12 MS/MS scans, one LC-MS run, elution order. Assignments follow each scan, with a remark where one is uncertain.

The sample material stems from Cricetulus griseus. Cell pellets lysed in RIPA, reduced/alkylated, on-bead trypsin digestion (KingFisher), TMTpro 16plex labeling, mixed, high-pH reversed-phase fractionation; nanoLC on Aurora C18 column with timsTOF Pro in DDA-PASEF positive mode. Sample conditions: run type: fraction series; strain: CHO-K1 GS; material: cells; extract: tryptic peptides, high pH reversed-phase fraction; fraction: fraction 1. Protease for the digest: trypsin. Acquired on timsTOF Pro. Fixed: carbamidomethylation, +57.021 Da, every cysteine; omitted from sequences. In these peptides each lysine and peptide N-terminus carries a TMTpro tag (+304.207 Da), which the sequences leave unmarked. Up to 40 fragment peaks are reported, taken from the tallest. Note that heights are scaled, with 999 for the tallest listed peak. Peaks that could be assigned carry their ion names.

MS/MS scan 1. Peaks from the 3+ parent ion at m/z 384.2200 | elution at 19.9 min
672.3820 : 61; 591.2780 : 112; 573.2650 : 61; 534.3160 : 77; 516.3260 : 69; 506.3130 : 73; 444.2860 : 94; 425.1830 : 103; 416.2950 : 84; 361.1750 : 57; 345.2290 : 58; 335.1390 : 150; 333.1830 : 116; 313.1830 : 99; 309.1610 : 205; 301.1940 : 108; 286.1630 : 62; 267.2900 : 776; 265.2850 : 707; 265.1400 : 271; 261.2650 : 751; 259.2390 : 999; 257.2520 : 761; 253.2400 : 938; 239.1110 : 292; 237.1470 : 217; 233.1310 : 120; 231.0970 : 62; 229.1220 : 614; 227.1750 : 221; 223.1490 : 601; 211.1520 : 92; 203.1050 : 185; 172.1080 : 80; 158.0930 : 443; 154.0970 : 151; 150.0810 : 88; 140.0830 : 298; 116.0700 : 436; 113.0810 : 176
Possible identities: not identified

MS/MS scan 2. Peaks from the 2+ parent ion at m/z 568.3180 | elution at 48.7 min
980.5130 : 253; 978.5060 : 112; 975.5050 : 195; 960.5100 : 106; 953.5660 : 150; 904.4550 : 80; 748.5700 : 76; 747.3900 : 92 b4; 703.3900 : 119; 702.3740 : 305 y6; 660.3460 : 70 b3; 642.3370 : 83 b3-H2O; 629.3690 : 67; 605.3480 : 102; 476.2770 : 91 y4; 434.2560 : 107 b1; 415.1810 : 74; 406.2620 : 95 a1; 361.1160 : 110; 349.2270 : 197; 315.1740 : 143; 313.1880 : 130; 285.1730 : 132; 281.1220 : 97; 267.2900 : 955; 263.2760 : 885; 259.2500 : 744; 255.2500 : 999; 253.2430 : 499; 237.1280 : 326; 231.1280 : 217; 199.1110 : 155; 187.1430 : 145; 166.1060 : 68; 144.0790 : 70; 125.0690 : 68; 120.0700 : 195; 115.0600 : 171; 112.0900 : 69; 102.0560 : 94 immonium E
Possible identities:
1) EPESTLR (prob. 0.25)

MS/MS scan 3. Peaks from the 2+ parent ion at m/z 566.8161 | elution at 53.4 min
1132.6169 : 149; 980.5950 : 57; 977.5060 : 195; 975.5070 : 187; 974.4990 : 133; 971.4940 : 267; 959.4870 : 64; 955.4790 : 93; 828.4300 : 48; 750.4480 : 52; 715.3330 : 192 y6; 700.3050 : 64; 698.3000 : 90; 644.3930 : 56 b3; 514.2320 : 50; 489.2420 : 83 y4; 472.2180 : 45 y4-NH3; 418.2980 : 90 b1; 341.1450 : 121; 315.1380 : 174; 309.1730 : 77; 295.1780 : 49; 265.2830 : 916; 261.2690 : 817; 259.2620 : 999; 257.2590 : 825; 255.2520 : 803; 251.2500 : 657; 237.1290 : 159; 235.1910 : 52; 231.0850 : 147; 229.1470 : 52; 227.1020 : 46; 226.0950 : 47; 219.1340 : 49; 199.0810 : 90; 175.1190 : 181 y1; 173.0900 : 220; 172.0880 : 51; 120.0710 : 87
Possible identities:
1) LPENAER (prob. 0.25)

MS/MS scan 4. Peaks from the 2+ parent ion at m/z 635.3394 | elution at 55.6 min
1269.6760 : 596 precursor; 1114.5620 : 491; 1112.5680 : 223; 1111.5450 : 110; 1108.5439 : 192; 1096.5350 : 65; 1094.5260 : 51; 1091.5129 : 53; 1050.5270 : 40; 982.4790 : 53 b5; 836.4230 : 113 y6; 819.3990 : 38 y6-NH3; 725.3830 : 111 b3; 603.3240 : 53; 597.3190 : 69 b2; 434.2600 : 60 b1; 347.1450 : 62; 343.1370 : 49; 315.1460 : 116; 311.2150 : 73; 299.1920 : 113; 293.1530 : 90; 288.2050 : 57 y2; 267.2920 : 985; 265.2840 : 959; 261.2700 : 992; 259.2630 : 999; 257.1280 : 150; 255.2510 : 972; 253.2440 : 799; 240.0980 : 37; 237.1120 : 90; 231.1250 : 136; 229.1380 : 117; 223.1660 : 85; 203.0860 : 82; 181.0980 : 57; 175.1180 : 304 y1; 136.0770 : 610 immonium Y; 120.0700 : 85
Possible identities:
1) EYQQELR (prob. 0.70)

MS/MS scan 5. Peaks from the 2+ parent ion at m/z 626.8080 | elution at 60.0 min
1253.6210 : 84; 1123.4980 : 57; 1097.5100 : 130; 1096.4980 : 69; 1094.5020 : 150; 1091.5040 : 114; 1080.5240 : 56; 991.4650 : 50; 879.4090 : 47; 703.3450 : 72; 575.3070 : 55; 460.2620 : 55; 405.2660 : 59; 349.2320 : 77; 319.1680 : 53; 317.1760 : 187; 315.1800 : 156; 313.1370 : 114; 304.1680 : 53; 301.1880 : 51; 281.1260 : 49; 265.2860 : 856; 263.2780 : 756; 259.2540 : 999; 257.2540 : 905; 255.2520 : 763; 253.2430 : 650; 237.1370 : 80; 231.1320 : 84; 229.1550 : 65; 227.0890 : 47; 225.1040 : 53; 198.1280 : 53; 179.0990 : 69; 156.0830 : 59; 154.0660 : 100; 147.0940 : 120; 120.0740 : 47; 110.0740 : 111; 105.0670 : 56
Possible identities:
1) EWEEAER (prob. 0.45)

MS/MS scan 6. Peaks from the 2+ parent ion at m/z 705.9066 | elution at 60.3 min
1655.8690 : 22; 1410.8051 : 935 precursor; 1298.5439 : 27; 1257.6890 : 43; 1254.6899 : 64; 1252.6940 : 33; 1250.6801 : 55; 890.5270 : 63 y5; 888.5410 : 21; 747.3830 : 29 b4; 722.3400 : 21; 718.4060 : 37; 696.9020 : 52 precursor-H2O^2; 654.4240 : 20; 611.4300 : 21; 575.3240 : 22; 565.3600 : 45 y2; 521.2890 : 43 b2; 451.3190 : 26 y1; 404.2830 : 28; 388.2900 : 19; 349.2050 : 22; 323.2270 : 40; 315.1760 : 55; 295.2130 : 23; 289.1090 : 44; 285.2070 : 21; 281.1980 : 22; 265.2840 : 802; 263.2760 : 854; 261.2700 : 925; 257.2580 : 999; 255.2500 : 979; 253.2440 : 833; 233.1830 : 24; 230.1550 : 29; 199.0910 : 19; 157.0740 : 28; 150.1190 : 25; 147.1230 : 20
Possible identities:
1) SEPEVNK (prob. 0.55)

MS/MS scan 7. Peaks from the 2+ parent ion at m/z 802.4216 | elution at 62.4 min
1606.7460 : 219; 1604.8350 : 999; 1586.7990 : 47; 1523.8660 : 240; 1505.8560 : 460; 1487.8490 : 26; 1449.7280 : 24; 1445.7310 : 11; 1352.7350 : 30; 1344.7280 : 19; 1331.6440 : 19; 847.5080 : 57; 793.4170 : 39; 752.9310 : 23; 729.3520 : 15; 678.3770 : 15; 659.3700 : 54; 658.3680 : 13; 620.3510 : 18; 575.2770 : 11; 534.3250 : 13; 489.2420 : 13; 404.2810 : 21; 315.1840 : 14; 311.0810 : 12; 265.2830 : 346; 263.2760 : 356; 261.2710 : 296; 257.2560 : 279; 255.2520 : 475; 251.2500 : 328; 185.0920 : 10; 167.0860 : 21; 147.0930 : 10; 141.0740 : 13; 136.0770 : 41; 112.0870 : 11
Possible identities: unassigned

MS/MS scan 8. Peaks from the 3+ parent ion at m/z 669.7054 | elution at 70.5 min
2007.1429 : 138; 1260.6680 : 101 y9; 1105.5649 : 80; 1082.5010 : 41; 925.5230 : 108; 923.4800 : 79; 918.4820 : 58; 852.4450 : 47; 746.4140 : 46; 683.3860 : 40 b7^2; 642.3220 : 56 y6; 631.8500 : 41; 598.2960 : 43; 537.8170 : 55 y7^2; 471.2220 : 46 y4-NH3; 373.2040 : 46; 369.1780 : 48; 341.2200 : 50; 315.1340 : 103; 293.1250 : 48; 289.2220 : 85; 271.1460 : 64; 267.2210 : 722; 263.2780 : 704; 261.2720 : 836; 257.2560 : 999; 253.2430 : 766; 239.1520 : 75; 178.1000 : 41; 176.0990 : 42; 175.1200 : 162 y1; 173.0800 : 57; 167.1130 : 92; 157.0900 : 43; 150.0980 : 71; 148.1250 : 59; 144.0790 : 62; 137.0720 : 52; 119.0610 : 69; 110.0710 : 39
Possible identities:
1) VEVDGEKPGPTDR (prob. 0.65)

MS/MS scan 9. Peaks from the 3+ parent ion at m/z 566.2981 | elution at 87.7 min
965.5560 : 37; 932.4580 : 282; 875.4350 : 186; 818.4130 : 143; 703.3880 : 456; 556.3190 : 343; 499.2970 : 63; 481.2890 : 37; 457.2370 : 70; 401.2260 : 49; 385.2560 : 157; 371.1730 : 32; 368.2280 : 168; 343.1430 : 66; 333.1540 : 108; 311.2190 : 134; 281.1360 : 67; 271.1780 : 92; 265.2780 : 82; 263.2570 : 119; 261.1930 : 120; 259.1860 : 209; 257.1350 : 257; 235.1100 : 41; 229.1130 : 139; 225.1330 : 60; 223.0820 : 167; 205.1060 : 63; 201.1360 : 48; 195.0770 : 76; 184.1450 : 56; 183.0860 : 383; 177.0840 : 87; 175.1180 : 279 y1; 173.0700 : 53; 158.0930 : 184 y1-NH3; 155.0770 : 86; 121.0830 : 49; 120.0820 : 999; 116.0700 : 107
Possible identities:
1) QYAEQELEQVR (prob. 0.40)

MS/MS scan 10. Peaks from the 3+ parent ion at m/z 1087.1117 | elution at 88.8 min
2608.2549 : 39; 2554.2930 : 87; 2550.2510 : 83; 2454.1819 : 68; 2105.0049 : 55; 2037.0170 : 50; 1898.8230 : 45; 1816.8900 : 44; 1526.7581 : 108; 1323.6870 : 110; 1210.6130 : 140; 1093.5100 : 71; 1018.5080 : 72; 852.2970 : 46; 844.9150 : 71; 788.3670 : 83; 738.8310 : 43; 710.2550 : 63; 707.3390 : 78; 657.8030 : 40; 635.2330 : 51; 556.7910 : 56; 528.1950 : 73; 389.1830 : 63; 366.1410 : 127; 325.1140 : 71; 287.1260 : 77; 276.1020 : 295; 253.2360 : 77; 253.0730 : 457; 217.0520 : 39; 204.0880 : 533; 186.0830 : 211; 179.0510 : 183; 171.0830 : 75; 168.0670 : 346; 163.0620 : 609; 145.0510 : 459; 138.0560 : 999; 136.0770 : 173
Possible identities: no reliable match

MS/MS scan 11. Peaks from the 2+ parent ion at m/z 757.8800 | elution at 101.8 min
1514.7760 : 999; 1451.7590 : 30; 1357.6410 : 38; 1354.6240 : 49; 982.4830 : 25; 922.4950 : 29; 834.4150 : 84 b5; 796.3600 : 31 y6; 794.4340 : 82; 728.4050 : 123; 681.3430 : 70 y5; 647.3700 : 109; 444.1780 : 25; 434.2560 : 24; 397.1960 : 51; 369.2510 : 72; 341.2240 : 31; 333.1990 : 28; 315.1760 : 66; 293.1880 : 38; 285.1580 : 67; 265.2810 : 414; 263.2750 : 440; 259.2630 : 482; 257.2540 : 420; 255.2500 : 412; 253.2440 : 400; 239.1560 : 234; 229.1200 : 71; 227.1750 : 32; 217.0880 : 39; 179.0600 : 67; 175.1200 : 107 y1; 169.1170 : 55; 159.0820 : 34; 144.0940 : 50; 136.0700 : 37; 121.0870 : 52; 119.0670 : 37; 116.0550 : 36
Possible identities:
1) AVEDDFVEMR (prob. 0.25)

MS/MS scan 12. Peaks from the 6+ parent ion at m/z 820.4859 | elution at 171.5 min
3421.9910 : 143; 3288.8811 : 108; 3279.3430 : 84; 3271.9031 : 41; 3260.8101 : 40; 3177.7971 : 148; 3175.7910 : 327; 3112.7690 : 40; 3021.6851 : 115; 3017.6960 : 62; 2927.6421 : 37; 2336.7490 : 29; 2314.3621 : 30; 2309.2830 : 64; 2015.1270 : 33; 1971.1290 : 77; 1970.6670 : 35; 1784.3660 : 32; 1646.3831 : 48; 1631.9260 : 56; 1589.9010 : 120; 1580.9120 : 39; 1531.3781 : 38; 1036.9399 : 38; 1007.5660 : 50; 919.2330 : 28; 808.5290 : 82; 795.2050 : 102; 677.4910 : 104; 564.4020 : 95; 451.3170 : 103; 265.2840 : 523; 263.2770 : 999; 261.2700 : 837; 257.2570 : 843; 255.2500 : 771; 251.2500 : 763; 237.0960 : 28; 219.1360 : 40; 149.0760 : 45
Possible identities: not identified